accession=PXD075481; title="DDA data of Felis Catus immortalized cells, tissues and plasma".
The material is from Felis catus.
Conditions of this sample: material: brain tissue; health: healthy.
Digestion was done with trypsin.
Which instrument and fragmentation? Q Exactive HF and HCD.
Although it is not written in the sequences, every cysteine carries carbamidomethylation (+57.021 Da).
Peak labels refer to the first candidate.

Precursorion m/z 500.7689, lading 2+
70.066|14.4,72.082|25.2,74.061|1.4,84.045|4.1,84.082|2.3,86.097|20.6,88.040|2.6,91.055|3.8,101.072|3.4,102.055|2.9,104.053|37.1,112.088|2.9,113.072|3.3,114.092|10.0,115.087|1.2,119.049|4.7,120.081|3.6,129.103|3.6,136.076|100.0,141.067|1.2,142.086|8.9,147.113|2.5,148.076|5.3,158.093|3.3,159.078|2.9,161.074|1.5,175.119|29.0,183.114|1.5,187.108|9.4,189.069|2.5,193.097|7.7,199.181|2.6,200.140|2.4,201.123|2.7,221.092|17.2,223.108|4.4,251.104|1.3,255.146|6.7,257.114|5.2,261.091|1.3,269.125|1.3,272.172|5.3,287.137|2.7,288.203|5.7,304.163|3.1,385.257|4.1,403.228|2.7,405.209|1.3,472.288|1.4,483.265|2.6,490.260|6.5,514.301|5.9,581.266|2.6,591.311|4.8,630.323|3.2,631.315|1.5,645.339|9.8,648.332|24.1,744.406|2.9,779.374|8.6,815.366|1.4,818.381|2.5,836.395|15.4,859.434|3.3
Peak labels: y1 = 175.119, y2 = 272.172, y3 = 385.257, y4 = 514.301, y5 = 645.339, y6 = 744.406, y7 = 859.434, b1 = 142.086, b2 = 257.114, y1-NH3 = 158.093, y2-NH3 = 255.146, a1 = 114.092, Imm-P = 70.066, Imm-V = 72.082, Imm-E-H2O = 84.045, Imm-L/I = 86.097, Imm-D = 88.040, Imm-E = 102.055, Imm-M = 104.053, Imm-R-NH3 = 112.088
Possible identities:
- (ac)-VDVMELPR (good)
Backbone bonds with an ion: 7 of 7 | Protein match: Replication protein A3 (RPA3, A0ABI7WGD0) | Taxon: Felis catus | Measured neutral mass: 999.523 Da | Order taken from the database: none
Further peaks fit a co-eluting peptide: YGMGTSVER (2+), giving b2 = 221.092, y2 = 304.163, y3 = 403.228, y4 = 490.260, y5 = 591.311, y6 = 648.332, y7 = 779.374, y8 = 836.395